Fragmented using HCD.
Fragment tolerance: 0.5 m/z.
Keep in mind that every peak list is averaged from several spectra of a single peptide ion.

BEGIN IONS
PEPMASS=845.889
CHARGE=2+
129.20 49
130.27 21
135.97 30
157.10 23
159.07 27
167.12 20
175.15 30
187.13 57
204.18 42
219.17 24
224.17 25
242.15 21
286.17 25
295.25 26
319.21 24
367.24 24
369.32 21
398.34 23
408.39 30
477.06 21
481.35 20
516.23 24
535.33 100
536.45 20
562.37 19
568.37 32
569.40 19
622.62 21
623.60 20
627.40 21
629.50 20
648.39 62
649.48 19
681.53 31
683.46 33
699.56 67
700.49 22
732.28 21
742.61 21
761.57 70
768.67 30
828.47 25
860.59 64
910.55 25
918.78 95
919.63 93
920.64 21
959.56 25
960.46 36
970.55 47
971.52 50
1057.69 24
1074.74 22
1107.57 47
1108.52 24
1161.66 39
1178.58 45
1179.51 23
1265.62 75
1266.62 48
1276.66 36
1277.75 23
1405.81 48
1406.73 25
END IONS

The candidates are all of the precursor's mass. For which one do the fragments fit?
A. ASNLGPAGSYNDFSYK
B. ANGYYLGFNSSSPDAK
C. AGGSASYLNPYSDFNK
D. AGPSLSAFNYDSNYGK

The answer is D. Counting the matched b and y ions gives 2 for A, 2 for B, 3 for C and 10 for D.

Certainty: high, 99%
Assignments: 129.20 b2 or y1-H2O, 135.97 imm. Y, 204.18 y2, 295.25 b4-H2O, 367.24 y3, 398.34 a5, 408.39 b5-H2O, 481.35 y4, 568.37 y5, 683.46 y6, 828.47 b9-NH3 or y7-H2O, 960.46 y8, 1107.57 y9, 1108.52 y9 isotope, 1178.58 y10, 1179.51 y10 isotope, 1265.62 y11, 1266.62 y11 isotope